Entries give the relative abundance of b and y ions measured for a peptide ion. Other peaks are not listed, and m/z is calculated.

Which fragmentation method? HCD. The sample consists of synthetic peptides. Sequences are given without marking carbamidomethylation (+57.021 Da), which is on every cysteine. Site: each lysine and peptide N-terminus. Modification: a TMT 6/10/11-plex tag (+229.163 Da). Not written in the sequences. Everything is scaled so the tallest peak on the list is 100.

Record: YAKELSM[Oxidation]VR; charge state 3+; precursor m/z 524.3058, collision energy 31
MZ = 175.119 | rel = 75 | ann = y1
MZ = 475.789 | rel = 75 | ann = b4²⁺
MZ = 532.331 | rel = 50 | ann = b5²⁺
MZ = 575.847 | rel = 75 | ann = b6²⁺
MZ = 589.842 | rel = 25 | ann = y8²⁺
MZ = 649.365 | rel = 100 | ann = b7²⁺
MZ = 698.899 | rel = 50 | ann = b8²⁺

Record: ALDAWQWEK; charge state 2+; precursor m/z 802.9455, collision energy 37
MZ = 301.207 | rel = 42 | ann = b1
MZ = 376.276 | rel = 39 | ann = y1
MZ = 414.291 | rel = 20 | ann = b2
MZ = 505.318 | rel = 25 | ann = y2
MZ = 529.318 | rel = 100 | ann = b3
MZ = 600.355 | rel = 40 | ann = b4
MZ = 691.398 | rel = 36 | ann = y3
MZ = 786.435 | rel = 25 | ann = b5
MZ = 819.456 | rel = 20 | ann = y4
MZ = 914.493 | rel = 34 | ann = b6
MZ = 1005.536 | rel = 15 | ann = y5
MZ = 1076.573 | rel = 23 | ann = y6
MZ = 1100.573 | rel = 8 | ann = b7
MZ = 1191.600 | rel = 10 | ann = y7
MZ = 1229.615 | rel = 7 | ann = b8
MZ = 1304.684 | rel = 7 | ann = y8

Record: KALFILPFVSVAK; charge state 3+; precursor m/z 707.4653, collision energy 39
MZ = 294.218 | rel = 1 | ann = b1²⁺
MZ = 329.736 | rel = 4 | ann = b2²⁺
MZ = 376.276 | rel = 32 | ann = y1
MZ = 386.278 | rel = 23 | ann = b3²⁺
MZ = 447.313 | rel = 38 | ann = y2
MZ = 459.812 | rel = 93 | ann = b4²⁺
MZ = 488.805 | rel = 3 | ann = y7²⁺
MZ = 516.354 | rel = 100 | ann = b5²⁺
MZ = 546.381 | rel = 14 | ann = y3
MZ = 572.897 | rel = 76 | ann = b6²⁺
MZ = 621.423 | rel = 4 | ann = b7²⁺
MZ = 633.413 | rel = 50 | ann = y4
MZ = 658.465 | rel = 3 | ann = b2
MZ = 694.957 | rel = 9 | ann = b8²⁺
MZ = 732.482 | rel = 20 | ann = y5
MZ = 744.491 | rel = 2 | ann = b9²⁺
MZ = 767.484 | rel = 2 | ann = y12²⁺
MZ = 771.549 | rel = 6 | ann = b3
MZ = 788.007 | rel = 2 | ann = b10²⁺
MZ = 879.550 | rel = 9 | ann = y6
MZ = 918.618 | rel = 16 | ann = b4
MZ = 976.603 | rel = 35 | ann = y7
MZ = 1031.702 | rel = 16 | ann = b5
MZ = 1089.687 | rel = 4 | ann = y8
MZ = 1144.786 | rel = 12 | ann = b6

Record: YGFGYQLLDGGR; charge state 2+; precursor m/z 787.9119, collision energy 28
MZ = 175.119 | rel = 7 | ann = y1
MZ = 289.162 | rel = 100 | ann = y3
MZ = 393.234 | rel = 18 | ann = b1
MZ = 404.189 | rel = 5 | ann = y4
MZ = 450.255 | rel = 7 | ann = b2
MZ = 517.273 | rel = 2 | ann = y5
MZ = 597.323 | rel = 8 | ann = b3
MZ = 630.357 | rel = 2 | ann = y6
MZ = 758.416 | rel = 2 | ann = y7
MZ = 817.408 | rel = 7 | ann = b5
MZ = 921.479 | rel = 2 | ann = y8
MZ = 945.467 | rel = 12 | ann = b6
MZ = 978.500 | rel = 6 | ann = y9
MZ = 1058.551 | rel = 7 | ann = b7
MZ = 1125.569 | rel = 4 | ann = y10
MZ = 1171.635 | rel = 6 | ann = b8
MZ = 1182.590 | rel = 15 | ann = y11
MZ = 1286.662 | rel = 47 | ann = b9
MZ = 1343.683 | rel = 2 | ann = b10
MZ = 1400.705 | rel = 3 | ann = b11